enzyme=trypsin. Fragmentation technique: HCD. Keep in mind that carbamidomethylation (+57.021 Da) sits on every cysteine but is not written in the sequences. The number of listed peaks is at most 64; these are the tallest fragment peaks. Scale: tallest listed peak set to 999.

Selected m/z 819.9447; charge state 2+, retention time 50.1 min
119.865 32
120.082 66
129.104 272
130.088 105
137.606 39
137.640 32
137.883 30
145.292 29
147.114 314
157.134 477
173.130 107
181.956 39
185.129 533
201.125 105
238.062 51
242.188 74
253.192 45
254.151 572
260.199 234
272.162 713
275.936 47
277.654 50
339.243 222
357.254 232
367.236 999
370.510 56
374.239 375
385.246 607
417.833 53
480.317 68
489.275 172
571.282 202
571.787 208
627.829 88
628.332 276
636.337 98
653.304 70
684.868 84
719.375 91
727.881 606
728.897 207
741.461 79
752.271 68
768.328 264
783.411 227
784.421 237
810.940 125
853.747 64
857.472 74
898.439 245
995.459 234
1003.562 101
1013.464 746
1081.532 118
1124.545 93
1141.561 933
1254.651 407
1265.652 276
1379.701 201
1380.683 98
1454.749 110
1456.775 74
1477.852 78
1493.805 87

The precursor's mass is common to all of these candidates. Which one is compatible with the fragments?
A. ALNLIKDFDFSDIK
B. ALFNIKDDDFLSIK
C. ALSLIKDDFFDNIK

Which one? C, ALSLIKDDFFDNIK.

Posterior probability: 0.99
Ions assigned:
- F immonium, 120.082
- y1-H2O, 129.104
- y1-NH3, 130.088
- y1, 147.114
- a2, 157.134
- internal LS-CO, 173.130
- b2, 185.129
- internal LS, 201.125
- y2-H2O, 242.188
- b3-H2O, 254.151
- y2, 260.199
- b3, 272.162
- a4, 357.254
- b4-H2O, 367.236
- y3, 374.239
- b4, 385.246
- b5-H2O, 480.317
- y4, 489.275
- y9++, 571.282
- y9++ isotope, 571.787
- y10++, 627.829
- y5, 636.337
- y12-NH3++, 719.375
- y12++, 727.881
- b7, 741.461
- y6, 783.411
- y13++, 784.421
- parent-H2O++, 810.940
- y7, 898.439
- y8-H2O, 995.459
- b9, 1003.562
- y8, 1013.464
- y9-NH3, 1124.545
- y9, 1141.561
- y10, 1254.651
- b11, 1265.652
- b12, 1379.701
- y12, 1454.749